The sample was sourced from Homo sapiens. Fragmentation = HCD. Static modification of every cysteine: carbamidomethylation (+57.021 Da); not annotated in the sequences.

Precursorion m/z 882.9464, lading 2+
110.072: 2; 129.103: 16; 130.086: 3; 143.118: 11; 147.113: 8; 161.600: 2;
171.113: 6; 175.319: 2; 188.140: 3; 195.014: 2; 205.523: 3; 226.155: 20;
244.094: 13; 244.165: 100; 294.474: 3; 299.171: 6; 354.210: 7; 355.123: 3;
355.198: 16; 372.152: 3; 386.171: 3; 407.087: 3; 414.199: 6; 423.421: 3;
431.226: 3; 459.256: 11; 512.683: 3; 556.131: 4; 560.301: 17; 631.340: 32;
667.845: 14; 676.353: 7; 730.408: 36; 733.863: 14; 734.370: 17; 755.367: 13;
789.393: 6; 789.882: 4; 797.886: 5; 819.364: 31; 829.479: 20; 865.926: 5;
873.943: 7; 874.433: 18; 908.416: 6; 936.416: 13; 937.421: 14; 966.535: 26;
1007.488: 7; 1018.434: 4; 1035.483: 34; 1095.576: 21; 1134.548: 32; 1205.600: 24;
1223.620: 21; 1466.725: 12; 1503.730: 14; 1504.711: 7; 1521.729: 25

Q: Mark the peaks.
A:
imm(H): 110.072
y1-H2O: 129.103
y1-NH3: 130.086
a2: 143.118
y1: 147.113
b2: 171.113
y2-H2O: 226.155
int. QD: 244.094
y2: 244.165
b3: 299.171
y3-NH3: 355.198
int. QDQ: 372.152
b4: 414.199
y4: 459.256
y5: 560.301
y6: 631.340
y12-NH3 2+: 667.845
y12 2+: 676.353
y7: 730.408
y13 2+: 733.863
y13 2+ isotope: 734.370
y14 2+: 797.886
y8: 829.479
prec-H2O 2+: 873.943
prec-NH3 2+: 874.433
a8: 908.416
b8: 936.416
b8 isotope: 937.421
y9: 966.535
a9: 1007.488
b9: 1035.483
y10: 1095.576
b10: 1134.548
b11: 1205.600
y11: 1223.620
y13: 1466.725
b14-H2O: 1503.730
b14-NH3: 1504.711
b14: 1521.729

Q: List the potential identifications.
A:
1. GLQDQQEHVVATSQPK (99%)

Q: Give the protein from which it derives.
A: TBC1 domain family member 3 (TBC1D3, Q8IZP1), residues 234 to 249 (other genes whose proteins hold it: 9).

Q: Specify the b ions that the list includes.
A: b2, b3, b4, b8, b9, b10, b11 and b14.

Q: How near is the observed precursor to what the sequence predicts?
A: Theoretical m/z 882.9474; mass error -1.1 ppm.